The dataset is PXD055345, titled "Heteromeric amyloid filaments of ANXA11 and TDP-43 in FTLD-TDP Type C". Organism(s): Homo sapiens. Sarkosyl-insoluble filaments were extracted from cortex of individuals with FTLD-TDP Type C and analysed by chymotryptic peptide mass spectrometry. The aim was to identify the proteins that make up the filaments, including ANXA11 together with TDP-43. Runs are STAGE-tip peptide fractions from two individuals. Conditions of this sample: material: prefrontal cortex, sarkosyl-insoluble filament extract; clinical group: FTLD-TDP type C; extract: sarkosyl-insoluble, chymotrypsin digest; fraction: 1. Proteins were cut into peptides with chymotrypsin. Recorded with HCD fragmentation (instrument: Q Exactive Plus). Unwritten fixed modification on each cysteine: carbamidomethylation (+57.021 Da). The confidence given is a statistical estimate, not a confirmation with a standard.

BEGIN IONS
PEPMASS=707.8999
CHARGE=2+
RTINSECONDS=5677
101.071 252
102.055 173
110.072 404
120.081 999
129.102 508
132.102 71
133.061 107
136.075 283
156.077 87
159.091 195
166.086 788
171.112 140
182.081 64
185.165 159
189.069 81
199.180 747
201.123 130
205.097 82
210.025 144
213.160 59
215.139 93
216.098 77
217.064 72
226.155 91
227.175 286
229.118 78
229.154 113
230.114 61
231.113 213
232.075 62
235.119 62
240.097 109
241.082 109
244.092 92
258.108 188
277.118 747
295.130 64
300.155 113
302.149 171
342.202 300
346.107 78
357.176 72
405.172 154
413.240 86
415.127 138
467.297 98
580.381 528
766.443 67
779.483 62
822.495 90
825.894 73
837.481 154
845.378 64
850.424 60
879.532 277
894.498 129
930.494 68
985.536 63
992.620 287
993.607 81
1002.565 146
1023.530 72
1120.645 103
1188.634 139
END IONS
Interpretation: LLDAPKLAGIQEF
Certainty: confident, 99%
Lower-ranked matches: none
Modifications: none
Formula: C66H107N15O19
Calculated mass: 1413.7868 Da
Precursor error: -1.1 ppm
Intensity explained: 61%
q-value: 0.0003
Order not shown by the fragments: P5-A8
Peak assignments:
mz,ion
101.071,Q immonium
102.055,E immonium
120.081,F immonium
166.086,y1
171.112,internal GI
199.180,a2
201.123,internal LD-CO
226.155,internal PK
227.175,b2
229.118,internal LD
230.114,internal QE-CO
240.097,internal QE-H2O
258.108,internal QE
277.118,y2-H2O
295.130,y2
300.155,internal LDA
342.202,b3
405.172,y3-H2O
413.240,b4
467.297,internal PKLAG
580.381,internal PKLAGI
822.495,b8
879.532,b9
985.536,y9-NH3
992.620,b10
1002.565,y9
1188.634,y11